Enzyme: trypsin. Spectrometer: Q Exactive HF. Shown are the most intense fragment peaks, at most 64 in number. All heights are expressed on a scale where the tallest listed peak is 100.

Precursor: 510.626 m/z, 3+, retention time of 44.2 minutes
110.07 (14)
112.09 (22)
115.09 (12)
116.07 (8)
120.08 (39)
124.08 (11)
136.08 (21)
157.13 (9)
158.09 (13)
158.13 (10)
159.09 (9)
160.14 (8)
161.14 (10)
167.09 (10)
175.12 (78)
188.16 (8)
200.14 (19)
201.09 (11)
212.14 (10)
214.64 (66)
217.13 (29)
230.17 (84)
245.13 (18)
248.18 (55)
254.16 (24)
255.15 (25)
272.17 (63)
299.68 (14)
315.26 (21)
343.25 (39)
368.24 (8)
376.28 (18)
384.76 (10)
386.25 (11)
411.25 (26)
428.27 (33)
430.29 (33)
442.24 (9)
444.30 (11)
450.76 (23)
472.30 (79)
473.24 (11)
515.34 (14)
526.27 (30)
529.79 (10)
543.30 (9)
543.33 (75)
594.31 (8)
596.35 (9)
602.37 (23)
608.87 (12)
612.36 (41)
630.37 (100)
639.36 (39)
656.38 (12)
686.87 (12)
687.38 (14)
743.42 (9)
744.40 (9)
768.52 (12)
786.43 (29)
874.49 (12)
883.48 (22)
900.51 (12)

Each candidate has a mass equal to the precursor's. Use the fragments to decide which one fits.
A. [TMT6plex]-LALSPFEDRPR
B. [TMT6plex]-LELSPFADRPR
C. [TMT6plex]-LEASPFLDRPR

The answer is C, [TMT6plex]-LEASPFLDRPR.

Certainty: confident
Fragment ions: b4 = 630.37, cleaved tag = 230.17, b2 = 472.30, y1 = 175.12, b3 = 543.33, y3++ = 214.64, y2 = 272.17, b4-H2O = 612.36, y5-NH3 = 639.36, b1 = 343.25, immonium F = 120.08, y3 = 428.27, y4-NH3 = 526.27, internal PF-CO = 217.13, y6-NH3 = 786.43, y3-NH3 = 411.25, y2-NH3 = 255.15, y2-H2O = 254.16, y7++ = 450.76, a4 = 602.37, immonium R-NH3 = 112.09, y7-NH3 = 883.48, a1 = 315.26, internal PF = 245.13, a3 = 515.34, y1-NH3 = 158.09, y7 = 900.51, b6 = 874.49, y5 = 656.38, a2 = 444.30, internal PFLD = 473.24, internal EA = 201.09, y9++ = 529.79, y4 = 543.30, y7-NH3++ = 442.24, y10++ = 594.31